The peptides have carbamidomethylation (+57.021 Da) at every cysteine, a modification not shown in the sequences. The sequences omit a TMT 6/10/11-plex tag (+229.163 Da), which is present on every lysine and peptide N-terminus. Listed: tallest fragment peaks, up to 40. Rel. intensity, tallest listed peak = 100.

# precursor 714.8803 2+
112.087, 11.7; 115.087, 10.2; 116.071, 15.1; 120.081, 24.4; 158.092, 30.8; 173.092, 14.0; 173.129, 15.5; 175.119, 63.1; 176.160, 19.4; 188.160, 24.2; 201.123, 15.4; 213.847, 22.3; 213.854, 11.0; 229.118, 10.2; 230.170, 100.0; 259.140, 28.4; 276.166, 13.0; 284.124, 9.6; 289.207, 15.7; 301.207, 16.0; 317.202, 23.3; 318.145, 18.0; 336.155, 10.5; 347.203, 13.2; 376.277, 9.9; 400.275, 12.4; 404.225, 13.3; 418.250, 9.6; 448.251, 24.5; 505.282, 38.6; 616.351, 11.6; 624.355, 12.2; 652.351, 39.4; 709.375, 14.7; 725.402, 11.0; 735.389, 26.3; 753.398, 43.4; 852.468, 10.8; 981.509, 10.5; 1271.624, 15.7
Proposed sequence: STSFTVETATR
Assignment confidence: 99%
Molecular formula: C58[13C]4H102N15[15N]O22 | Monoisotopic mass: 1427.7459 Da | Intensity explained: 76% | Bonds covered: 10 of 10 | Protein: DNA topoisomerase 2 (Top2, P15348) | Species: Drosophila melanogaster | Measured neutral mass: 1427.746 Da | Cleavage: one end was not made by the enzyme | Order taken from the database: none
Identified fragments: intact tag 230.170 | y1 175.119 | b5 753.398 | b4 652.351 | b3 505.282 | y1-NH3 158.092 | y2-NH3 259.140 | b5-H2O 735.389 | y4 448.251 | immonium F 120.081 | b1 317.202 | int(TSF-H2O) 318.145 | a1 289.207 | int(TV-CO) 173.129 | int(TV) 201.123 | int(TA) 173.092 | y3 347.203 | y2 276.166 | a4 624.355 | immonium R-NH3 112.087 | a5 725.402 | b6 852.468 | int(TSF) 336.155 | b7 981.509 | int(VE) 229.118 | b2 418.250

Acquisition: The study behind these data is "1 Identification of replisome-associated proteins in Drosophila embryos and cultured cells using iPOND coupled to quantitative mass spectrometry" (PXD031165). Biological source: Drosophila melanogaster. The sample: material: whole embryos; time: 3-5 h after egg laying (post-MZT); extract: iPOND streptavidin pull-down of EdU-labelled nascent chromatin; multiplexed conditions: EdU pulse and thymidine chase replicates. Protease used: trypsin. Peptides were fragmented with HCD.